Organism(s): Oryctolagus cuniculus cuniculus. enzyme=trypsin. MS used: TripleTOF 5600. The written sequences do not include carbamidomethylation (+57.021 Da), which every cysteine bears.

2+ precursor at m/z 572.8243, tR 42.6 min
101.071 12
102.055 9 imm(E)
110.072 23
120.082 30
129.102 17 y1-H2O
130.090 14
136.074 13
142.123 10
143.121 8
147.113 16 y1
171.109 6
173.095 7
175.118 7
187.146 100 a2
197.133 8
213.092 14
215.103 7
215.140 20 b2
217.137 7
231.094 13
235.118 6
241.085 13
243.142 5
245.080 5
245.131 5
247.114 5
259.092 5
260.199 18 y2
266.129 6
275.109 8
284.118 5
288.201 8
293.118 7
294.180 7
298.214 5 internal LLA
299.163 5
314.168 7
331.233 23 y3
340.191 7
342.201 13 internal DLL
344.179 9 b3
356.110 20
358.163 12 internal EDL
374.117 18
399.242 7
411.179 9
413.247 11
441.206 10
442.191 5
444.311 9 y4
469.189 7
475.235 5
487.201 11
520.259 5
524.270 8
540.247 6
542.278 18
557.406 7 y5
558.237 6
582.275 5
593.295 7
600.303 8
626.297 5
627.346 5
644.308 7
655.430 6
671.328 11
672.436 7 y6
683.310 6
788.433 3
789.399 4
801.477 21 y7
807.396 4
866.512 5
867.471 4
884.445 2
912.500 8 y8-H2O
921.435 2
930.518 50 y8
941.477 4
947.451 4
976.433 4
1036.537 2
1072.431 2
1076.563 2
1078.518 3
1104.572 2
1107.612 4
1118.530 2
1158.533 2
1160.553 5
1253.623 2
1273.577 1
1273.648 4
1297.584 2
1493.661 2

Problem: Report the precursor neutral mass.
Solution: Take the m/z, subtract 1.00728, multiply what remains by 2, and you get 1143.634 Da.

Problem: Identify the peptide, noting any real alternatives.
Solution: TLEEDLLALK
Match probability: 99%